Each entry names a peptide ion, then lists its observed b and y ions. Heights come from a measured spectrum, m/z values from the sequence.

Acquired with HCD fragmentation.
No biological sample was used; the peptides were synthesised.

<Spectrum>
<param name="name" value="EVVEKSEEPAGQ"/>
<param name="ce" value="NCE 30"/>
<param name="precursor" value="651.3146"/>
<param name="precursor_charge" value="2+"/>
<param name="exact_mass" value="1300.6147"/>
<mzs>147.076 204.098 229.118 275.135 328.187 372.188 457.229 501.230 801.399 845.400 930.441 974.443 1073.511 1098.531 1155.553</mzs>
<intensities>49 80 49 7 10 100 5 7 10 15 34 26 33 18 8</intensities>
<ion>"y1" "y2" "b2" "y3" "b3" "y4" "b4" "y5" "b7" "y8" "b8" "y9" "y10" "b10" "b11"</ion>
</Spectrum>

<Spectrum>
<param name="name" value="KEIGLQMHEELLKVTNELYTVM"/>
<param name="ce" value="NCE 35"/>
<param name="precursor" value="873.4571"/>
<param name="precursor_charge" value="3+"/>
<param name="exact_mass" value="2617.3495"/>
<mzs>150.058 249.127 258.145 350.174 371.229 428.250 469.250 513.238 533.771 541.334 598.292 626.322 654.834 669.393 711.376 775.424 800.433 824.958 875.482 932.503 937.492 997.025 1053.567 1066.535 1135.099 1185.622 1195.578 1308.662 1421.746</mzs>
<intensities>100 94 17 10 32 7 22 3 26 21 60 6 54 19 61 28 21 25 19 14 12 39 36 11 12 7 14 12 18</intensities>
<ion>"y1" "y2" "b2" "y3" "b3" "b4" "b8++" "y4" "b9++" "b5" "b10++" "y5" "b11++" "b6" "b12++" "b13++" "b7" "b14++" "b15++" "b16++" "b8" "b17++" "b18++" "b9" "b19++" "b20++" "b10" "b11" "b12"</ion>
</Spectrum>

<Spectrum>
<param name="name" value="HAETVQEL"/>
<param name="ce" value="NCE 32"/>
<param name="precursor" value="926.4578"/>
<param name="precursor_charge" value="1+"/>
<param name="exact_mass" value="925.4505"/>
<mzs>132.102 209.103 338.146 389.203 439.194 538.262 666.321 795.363</mzs>
<intensities>5 100 45 8 62 60 43 40</intensities>
<ion>"y1" "b2" "b3" "y3" "b4" "b5" "b6" "b7"</ion>
</Spectrum>

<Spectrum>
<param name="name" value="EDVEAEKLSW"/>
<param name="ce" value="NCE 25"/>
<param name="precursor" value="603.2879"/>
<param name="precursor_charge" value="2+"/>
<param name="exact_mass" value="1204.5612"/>
<mzs>205.097 245.077 292.129 344.145 405.213 431.719 473.188 481.253 533.308 544.225 662.351 673.268 733.388 801.362 862.430 914.447 961.499 1001.479 1076.526</mzs>
<intensities>64 62 52 24 5 4 12 19 28 8 48 7 98 5 100 23 36 35 6</intensities>
<ion>"y1" "b2" "y2" "b3" "y3" "y7++" "b4" "y8++" "y4" "b5" "y5" "b6" "y6" "b7" "y7" "b8" "y8" "b9" "y9"</ion>
</Spectrum>

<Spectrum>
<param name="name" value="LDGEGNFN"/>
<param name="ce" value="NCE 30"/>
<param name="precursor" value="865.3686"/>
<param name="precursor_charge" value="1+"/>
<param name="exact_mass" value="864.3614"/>
<mzs>133.061 229.118 280.129 286.140 394.172 415.182 451.194 472.204 586.247 637.258 733.315</mzs>
<intensities>23 16 100 34 20 37 17 15 45 21 62</intensities>
<ion>"y1" "b2" "y2" "b3" "y3" "b4" "y4" "b5" "b6" "y6" "b7"</ion>
</Spectrum>

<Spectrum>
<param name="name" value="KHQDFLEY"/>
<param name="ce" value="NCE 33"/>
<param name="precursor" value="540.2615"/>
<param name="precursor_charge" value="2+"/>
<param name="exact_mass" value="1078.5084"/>
<mzs>182.081 255.127 266.161 311.124 328.661 385.203 394.220 449.725 509.247 656.315 769.399 898.442</mzs>
<intensities>100 4 21 5 11 12 9 10 17 38 47 30</intensities>
<ion>"y1" "b4++" "b2" "y2" "b5++" "b6++" "b3" "b7++" "b4" "b5" "b6" "b7"</ion>
</Spectrum>

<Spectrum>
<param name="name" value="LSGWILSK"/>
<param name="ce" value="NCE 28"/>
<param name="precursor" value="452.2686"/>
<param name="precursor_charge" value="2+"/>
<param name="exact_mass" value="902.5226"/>
<mzs>147.113 201.123 234.145 347.229 444.224 460.313 557.308 646.392 703.414 790.446</mzs>
<intensities>8 27 17 21 8 11 9 9 81 100</intensities>
<ion>"y1" "b2" "y2" "y3" "b4" "y4" "b5" "y5" "y6" "y7"</ion>
</Spectrum>

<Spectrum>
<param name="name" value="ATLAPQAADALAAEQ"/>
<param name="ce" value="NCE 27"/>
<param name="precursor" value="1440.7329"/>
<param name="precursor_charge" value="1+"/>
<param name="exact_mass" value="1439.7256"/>
<mzs>276.119 286.176 347.156 357.213 418.193 531.277 582.325 602.314 653.362 717.341 724.399 788.378 839.426 859.416 910.463 1023.547 1084.527 1094.584 1155.564 1165.621 1268.648 1294.664</mzs>
<intensities>1 2 2 7 4 3 8 3 22 3 18 7 26 6 47 49 100 47 14 28 2 21</intensities>
<ion>"y2" "b3" "y3" "b4" "y4" "y5" "b6" "y6" "b7" "y7" "b8" "y8" "b9" "y9" "b10" "b11" "y11" "b12" "y12" "b13" "y13" "b14"</ion>
</Spectrum>

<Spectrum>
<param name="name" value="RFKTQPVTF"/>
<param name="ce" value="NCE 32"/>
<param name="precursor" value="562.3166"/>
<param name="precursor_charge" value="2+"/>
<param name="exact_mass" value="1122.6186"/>
<mzs>166.086 267.134 304.177 331.193 379.719 429.253 432.272 463.255 479.777 533.319 661.378 758.431 857.499 958.547</mzs>
<intensities>26 67 7 6 30 77 8 22 25 8 100 3 52 4</intensities>
<ion>"y1" "y2" "b2" "b5++" "b6++" "b7++" "b3" "y4" "b8++" "b4" "b5" "b6" "b7" "b8"</ion>
</Spectrum>

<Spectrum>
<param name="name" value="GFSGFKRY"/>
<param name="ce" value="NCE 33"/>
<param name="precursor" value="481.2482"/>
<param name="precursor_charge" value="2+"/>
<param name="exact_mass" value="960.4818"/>
<mzs>182.081 205.097 292.129 307.176 335.687 338.182 349.151 379.203 390.711 452.737 466.277 613.346 670.367 757.399</mzs>
<intensities>5 24 5 5 15 8 1 53 6 11 16 13 42 100</intensities>
<ion>"y1" "b2" "b3" "y4++" "y5++" "y2" "b4" "y6++" "b7++" "y7++" "y3" "y4" "y5" "y6"</ion>
</Spectrum>

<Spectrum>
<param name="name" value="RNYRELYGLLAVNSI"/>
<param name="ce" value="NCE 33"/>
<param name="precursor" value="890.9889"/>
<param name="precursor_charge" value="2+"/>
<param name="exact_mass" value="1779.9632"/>
<mzs>219.134 333.177 498.257 583.309 590.316 639.851 675.370 724.904 781.926 825.442</mzs>
<intensities>12 9 12 18 12 35 100 41 59 32</intensities>
<ion>"y2" "y3" "b7++" "b9++" "b4" "b10++" "b11++" "b12++" "b13++" "b14++"</ion>
</Spectrum>

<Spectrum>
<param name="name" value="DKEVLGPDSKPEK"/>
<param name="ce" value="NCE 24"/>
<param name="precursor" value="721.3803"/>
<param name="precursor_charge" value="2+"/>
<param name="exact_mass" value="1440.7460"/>
<mzs>373.208 472.240 585.324 588.335 663.867 800.415 857.436 970.520 1069.552 1198.631</mzs>
<intensities>40 40 60 20 20 20 100 60 40 20</intensities>
<ion>"y3" "b4" "b5" "y5" "y12++" "y7" "y8" "y9" "b10" "y11"</ion>
</Spectrum>

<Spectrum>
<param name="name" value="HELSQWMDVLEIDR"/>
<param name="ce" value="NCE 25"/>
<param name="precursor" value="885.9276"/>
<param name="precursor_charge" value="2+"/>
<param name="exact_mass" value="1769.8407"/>
<mzs>175.119 267.109 380.193 467.225 595.283 645.357 744.425 859.452 990.492 1027.430 1176.572 1304.630 1391.662 1504.746 1633.789</mzs>
<intensities>32 100 49 15 19 20 22 30 30 22 38 23 58 99 42</intensities>
<ion>"y1" "b2" "b3" "b4" "b5" "y5" "y6" "y7" "y8" "b8" "y9" "y10" "y11" "y12" "y13"</ion>
</Spectrum>